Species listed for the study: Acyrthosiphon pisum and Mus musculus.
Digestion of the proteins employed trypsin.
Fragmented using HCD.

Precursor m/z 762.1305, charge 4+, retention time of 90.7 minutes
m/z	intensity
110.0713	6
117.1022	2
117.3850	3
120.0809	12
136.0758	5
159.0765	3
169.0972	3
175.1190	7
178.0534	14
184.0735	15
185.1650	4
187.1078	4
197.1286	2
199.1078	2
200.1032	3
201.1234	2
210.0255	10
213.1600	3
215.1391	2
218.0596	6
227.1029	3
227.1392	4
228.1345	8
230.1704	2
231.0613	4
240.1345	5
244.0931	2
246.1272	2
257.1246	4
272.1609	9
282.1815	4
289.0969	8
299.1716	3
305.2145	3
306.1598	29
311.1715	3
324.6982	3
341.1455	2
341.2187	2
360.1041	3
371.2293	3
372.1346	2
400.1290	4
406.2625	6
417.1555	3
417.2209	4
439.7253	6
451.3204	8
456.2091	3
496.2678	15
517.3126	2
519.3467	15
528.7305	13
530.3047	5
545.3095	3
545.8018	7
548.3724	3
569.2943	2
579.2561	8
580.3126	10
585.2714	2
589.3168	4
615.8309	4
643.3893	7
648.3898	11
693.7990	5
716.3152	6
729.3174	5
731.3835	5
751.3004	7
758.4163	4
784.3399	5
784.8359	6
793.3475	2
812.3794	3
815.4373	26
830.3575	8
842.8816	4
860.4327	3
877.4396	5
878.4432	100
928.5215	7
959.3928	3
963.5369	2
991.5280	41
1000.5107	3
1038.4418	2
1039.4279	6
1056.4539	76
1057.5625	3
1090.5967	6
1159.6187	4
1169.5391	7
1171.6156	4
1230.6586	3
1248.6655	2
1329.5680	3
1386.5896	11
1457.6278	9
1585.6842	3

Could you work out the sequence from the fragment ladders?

A neutral mass of 3044.493 Da follows from the precursor at m/z 762.1305 with charge 4+.

y series from the C-terminal end, starting value H2O + H+ (19.018):
y1 175.1190: +156.1012 = R
y2 306.1598: +131.0408 = M
y? 579.2561: +273.0963 = possibly C(+57.02) + L/I, or S + W
y? 716.3152: +137.0591 = H
y? 830.3575: +114.0423 = N
y? 959.3928: +129.0353 = E
y? 1056.4539: +97.0611 = P
y? 1169.5391: +113.0852 = L/I
y? 1329.5680: +160.0289 = C(+57.02)
y? 1386.5896: +57.0216 = G
y? 1457.6278: +71.0382 = A
y? 1585.6842: +128.0564 = Q
Difference between MH+ and the last y ion: 1459.82 = a gap (residues unknown)

b series read N-terminus first; origin at a proton (1.007):
b1 406.2625: +405.2552 = T with the terminal +304.21
b2 519.3467: +113.0842 = L/I
b3 648.3898: +129.0431 = E
b5 878.4432: +230.0534 = maybe D + D
b6 991.5280: +113.0848 = L/I
b7 1090.5967: +99.0687 = V
b9 1248.6655: +158.0688 = possibly A + S, or G + T

Between the cleavages of b 1248.6655 and y 1585.6842, by the precursor mass: 212.16 = possibly L/I + V

These steps get as far as (+304.21)-TLE{230.0534}LV{158.0688}{212.16}QAGC(+57.02)LPENH{273.0963}MR, leaving the gaps open. L is written for L/I.

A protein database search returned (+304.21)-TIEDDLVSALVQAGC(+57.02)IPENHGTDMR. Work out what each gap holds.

230.0534: DD, 230.054 by calculation
158.0688: SA, 158.069 by calculation
212.16: LV, 212.152 by calculation
273.0963: GTD, 273.096 by calculation
Total: 3044.487 Da calculated, 3044.493 Da from the precursor.

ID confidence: 99%
What each peak is: 175.1190 y1 | 306.1598 y2 | 579.2561 y5 | 716.3152 y6 | 830.3575 y7 | 959.3928 y8 | 1056.4539 y9 | 528.7305 y9^2+ | 1169.5391 y10 | 585.2714 y10^2+ | 1329.5680 y11 | 1386.5896 y12 | 693.7990 y12^2+ | 1457.6278 y13 | 729.3174 y13^2+ | 1585.6842 y14 | 793.3475 y14^2+ | 842.8816 y15^2+ | 406.2625 b1 | 519.3467 b2 | 648.3898 b3 | 878.4432 b5 | 991.5280 b6 | 1090.5967 b7 | 1248.6655 b9 | 1038.4418 y9-H2O | 1039.4279 y9-NH3 | 784.3399 y14-H2O^2+ | 784.8359 y14-NH3^2+ | 860.4327 b5-H2O | 1159.6187 b8-H2O | 1230.6586 b9-H2O | 963.5369 a6 | 159.0765 internal SA | 169.0972 internal VS-H2O | 185.1650 internal LV-CO | 187.1078 internal VS | 199.1078 internal PE-CO | 200.1032 internal QA | 213.1600 internal LV | 218.0596 internal GC(+57.02) | 227.1029 internal PE | 228.1345 internal VQ | 231.0613 internal DD | 244.0931 internal EN | 257.1246 internal QAG | 272.1609 internal SAL | 289.0969 internal AGC(+57.02) | 299.1716 internal VQA | 341.1455 internal PEN | 341.2187 internal LVQ | 360.1041 internal EDD | 371.2293 internal LVSA | 417.1555 internal QAGC(+57.02) | 110.0713 imm. H | 305.2145 intact tag